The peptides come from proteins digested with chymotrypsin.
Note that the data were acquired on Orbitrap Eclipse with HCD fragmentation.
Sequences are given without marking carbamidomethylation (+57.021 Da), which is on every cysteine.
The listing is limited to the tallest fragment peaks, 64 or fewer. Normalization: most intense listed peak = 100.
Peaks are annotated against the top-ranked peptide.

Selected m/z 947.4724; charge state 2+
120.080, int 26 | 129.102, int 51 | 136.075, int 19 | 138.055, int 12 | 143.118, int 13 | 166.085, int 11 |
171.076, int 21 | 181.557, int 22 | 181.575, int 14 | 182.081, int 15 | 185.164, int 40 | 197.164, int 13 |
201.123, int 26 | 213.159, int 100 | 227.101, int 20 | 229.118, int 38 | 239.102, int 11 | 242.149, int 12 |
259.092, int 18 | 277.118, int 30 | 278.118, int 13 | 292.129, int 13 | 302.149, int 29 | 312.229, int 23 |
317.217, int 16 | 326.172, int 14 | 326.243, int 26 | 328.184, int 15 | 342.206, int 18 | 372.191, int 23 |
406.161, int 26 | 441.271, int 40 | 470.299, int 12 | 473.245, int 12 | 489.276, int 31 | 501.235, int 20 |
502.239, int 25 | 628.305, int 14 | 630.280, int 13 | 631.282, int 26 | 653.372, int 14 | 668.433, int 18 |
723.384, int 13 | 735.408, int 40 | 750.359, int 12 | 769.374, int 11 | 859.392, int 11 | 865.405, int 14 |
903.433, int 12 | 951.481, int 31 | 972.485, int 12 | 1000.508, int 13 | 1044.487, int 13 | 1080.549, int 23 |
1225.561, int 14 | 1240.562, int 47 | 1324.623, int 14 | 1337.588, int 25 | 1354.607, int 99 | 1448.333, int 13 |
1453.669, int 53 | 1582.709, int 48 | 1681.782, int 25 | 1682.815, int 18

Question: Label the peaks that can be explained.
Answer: 120.08 is imm(F), 185.16 is a2, 213.16 is b2, 229.12 is y2-NH3, 312.23 is b3, 328.18 is int VEV, 441.27 is b4, 489.28 is y4, 735.41 is y6, 951.48 is y8, 1044.49 is b9, 1080.55 is y9, 1240.56 is y10, 1337.59 is y11-NH3, 1354.61 is y11, 1453.67 is y12, 1582.71 is y13, 1681.78 is y14

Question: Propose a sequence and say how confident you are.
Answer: VLVEVNCETDFVSRNL
Assignment confidence: very high, 99%

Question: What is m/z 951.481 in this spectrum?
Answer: The peak at m/z 951.481 is assigned to y8, which represents the last 8 residues (TDFVSRNL), charge 1+.

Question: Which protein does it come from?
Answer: Elongation factor Ts, mitochondrial (TSFM, P43897), residues 117 to 132.

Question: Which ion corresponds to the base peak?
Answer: The identity of the m/z 213.159 peak is b2: the first 2 residues (VL), charge 1+.

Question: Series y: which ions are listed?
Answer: y4, y6, y8, y9, y10, y11, y12, y13 and y14.